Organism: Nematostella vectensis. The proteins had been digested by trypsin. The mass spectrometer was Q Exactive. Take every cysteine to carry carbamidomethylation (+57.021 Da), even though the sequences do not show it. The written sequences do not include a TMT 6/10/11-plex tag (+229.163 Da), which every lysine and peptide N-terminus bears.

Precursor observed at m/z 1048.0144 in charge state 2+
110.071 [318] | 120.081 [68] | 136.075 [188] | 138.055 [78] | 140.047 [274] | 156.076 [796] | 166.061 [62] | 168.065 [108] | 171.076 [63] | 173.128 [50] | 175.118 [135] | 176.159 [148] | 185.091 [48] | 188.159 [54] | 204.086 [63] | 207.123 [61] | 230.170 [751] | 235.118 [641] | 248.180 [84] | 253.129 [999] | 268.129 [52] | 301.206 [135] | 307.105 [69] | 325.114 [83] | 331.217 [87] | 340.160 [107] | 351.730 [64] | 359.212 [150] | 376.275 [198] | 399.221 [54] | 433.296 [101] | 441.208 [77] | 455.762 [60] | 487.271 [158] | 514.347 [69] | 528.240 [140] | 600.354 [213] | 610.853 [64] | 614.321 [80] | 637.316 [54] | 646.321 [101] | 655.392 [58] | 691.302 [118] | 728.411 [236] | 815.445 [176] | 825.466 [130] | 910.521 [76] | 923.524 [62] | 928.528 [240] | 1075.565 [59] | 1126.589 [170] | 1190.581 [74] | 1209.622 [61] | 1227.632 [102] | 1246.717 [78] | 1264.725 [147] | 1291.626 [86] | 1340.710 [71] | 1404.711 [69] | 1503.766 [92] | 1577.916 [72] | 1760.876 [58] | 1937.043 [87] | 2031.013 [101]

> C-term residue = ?
Histidine, symbol H.

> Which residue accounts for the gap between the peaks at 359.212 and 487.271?
The gap is 128.059, which matches glutamine (Q), residue mass 128.059.

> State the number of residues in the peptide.
Residue count: 16.

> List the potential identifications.
EQLQSLM[Oxidation]DTLYSTSPH (prob. 0.99)

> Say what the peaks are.
110.07 is H immonium; 136.08 is Y immonium; 156.08 is y1; 185.09 is int. SP; 230.17 is cleaved tag; 235.12 is y2-H2O; 253.13 is y2; 331.22 is a1; 340.16 is y3; 359.21 is b1; 441.21 is y4; 487.27 is b2; 528.24 is y5; 600.35 is b3; 691.30 is y6; 728.41 is b4; 815.45 is b5; 910.52 is b6-H2O; 928.53 is b6; 1075.57 is b7; 1126.59 is b8-CH4SO; 1190.58 is b8; 1227.63 is b9-CH4SO; 1291.63 is b9; 1404.71 is b10

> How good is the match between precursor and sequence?
The calculated value is m/z 1048.0144, and the resulting error is 0.0 ppm.

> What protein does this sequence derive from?
Myosin motor domain-containing protein (NEMVEDRAFT_v1g4553, A7RUF9), residues 122 to 137.

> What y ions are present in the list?
y1, y2, y3, y4, y5 and y6.